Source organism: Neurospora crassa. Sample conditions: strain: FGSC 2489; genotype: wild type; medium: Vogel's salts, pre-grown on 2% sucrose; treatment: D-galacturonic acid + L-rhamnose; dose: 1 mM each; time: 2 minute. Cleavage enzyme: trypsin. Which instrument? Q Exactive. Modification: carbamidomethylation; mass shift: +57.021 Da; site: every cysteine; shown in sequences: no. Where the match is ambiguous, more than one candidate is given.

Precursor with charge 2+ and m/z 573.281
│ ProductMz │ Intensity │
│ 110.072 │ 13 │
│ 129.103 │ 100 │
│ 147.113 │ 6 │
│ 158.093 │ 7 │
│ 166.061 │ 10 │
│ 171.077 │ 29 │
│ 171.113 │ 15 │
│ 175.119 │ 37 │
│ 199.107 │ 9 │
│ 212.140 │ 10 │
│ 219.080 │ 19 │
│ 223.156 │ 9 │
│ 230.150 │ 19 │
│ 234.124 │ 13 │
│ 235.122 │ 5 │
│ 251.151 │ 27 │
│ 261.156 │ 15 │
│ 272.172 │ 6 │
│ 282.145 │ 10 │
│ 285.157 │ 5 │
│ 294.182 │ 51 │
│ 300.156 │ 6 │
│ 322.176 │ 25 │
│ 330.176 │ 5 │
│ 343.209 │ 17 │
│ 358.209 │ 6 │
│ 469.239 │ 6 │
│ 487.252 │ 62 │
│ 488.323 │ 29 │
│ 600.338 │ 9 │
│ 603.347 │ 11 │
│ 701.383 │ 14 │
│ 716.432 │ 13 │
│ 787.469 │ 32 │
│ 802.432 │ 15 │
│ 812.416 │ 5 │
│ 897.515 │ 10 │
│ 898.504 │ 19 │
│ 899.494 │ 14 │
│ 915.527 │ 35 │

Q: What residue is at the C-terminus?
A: K (lysine).

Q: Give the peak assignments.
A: {"129.103": "y1-H2O", "147.113": "y1", "219.080": "a2", "235.122": "y5-H2O 2+", "261.156": "y3", "282.145": "internal PTT-H2O", "300.156": "internal PTT", "469.239": "y5-H2O", "487.252": "y5", "600.338": "y6", "701.383": "y7", "802.432": "y8"}

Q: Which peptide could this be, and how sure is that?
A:
#1 DMPTTLPEGGK | firm

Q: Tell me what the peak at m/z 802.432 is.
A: The signal at m/z 802.432 corresponds to y8, namely the last 8 residues (TTLPEGGK), charge 1+.

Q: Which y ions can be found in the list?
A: y1, y3, y5, y6, y7 and y8.

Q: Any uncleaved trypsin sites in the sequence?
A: There are none.

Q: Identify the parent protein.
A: Porphobilinogen deaminase (pda-1, Q6MW51), residues 85 to 95.